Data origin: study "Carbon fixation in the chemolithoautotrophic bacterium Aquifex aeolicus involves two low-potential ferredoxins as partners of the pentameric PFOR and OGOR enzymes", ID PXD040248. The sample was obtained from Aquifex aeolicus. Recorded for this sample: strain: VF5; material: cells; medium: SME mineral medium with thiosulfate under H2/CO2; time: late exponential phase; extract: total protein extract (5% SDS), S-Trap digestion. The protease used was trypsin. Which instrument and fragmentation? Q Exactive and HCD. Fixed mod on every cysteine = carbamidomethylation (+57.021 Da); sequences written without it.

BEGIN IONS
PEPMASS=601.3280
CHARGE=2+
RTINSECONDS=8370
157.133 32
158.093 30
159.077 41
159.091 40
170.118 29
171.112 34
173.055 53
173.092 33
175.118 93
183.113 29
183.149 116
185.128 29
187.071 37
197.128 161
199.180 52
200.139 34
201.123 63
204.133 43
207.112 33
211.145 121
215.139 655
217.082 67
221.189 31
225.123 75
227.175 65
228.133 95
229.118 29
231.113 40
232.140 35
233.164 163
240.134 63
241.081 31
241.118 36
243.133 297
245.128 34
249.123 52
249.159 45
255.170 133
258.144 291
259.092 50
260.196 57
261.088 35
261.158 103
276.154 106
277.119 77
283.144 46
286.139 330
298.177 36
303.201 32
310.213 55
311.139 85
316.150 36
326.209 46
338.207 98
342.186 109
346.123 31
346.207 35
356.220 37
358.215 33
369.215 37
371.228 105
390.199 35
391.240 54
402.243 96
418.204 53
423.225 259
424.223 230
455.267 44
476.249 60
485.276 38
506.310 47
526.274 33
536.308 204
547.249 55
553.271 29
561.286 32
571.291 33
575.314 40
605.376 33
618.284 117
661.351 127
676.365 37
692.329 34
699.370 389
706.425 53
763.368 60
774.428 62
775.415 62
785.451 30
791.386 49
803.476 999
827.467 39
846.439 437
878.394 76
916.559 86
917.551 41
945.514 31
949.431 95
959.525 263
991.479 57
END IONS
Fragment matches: {"y2": 276.154, "y3": 423.225, "y4": 536.308, "y5": 699.370, "y6": 846.439, "y7": 959.525, "b2": 243.133, "b3": 356.220, "y2-H2O": 258.144, "b2-H2O": 225.123, "b3-H2O": 338.207, "b4-H2O": 485.276, "a2": 215.139, "int. LFY": 424.223, "int. FYLF": 571.291}
First choice: ELLFYLFEK
Est. probability: 99%
PTMs: none; Precursor error: -1.3 ppm; Matched intensity: 36%; Cleavages seen: 6 of 8; Precursor neutral mass: 1200.641 Da
Probably mixed in: LNIPIVSAAMDTVTEAR, charge 3, m/z 600.99; its peaks: y1 175.118, b2 228.133, y4 476.249, y5 575.314, y6 676.365, y7 791.386